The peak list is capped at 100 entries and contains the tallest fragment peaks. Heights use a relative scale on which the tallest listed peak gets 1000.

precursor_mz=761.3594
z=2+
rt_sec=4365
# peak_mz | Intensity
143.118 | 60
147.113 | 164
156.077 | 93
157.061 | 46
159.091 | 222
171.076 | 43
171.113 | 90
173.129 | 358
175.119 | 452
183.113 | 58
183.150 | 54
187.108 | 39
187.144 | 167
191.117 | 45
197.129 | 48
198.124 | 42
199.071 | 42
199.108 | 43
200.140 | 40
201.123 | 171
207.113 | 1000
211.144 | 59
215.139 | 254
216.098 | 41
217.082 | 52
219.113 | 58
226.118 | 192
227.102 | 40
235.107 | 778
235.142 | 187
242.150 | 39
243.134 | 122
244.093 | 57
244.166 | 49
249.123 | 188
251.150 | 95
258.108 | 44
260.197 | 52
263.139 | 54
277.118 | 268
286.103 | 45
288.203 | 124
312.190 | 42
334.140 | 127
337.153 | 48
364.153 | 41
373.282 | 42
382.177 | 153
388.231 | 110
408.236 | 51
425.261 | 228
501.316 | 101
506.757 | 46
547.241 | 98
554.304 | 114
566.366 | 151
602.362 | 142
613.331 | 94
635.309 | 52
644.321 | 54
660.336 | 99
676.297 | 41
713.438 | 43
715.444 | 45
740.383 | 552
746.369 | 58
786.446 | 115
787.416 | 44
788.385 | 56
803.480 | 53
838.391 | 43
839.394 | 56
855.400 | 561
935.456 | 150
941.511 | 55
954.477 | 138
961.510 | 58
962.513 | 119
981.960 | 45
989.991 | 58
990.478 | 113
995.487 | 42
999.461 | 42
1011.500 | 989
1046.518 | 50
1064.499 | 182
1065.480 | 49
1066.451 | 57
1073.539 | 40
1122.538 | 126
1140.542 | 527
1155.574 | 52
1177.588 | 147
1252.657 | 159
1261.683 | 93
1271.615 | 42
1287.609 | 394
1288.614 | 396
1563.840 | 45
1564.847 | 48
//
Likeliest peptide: SFFEGVDWEHIR
Match probability: 99%
Modified residues: none | Monoisotopic mass: 1520.7048 Da | Precursor mass error: -0.4 ppm | Intensity explained: 51% | Measured neutral mass: 1520.704 Da | Stretches of unproven order: S1-F2, V6-D7
Assignments:
ion	m/z
Imm-W	159.091
y1	175.119
a2	207.113
b2	235.107
internal FE-CO	249.123
internal HI	251.150
internal FE	277.118
y2	288.203
internal FEG	334.140
b3	382.177
y3-NH3	408.236
y3	425.261
y4	554.304
y10-H2O^2	635.309
y5	740.383
y6-NH3	838.391
y7	954.477
y8	1011.500
y9-H2O	1122.538
y9	1140.542
y10	1287.609
y10 iso1	1288.614

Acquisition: The sample was prepared from Homo sapiens. Sample conditions: material: cells; genotype: wild type EGFR; extract: EGFR immunoprecipitate; method: AP-MS, Q Exactive. Fragmented using HCD.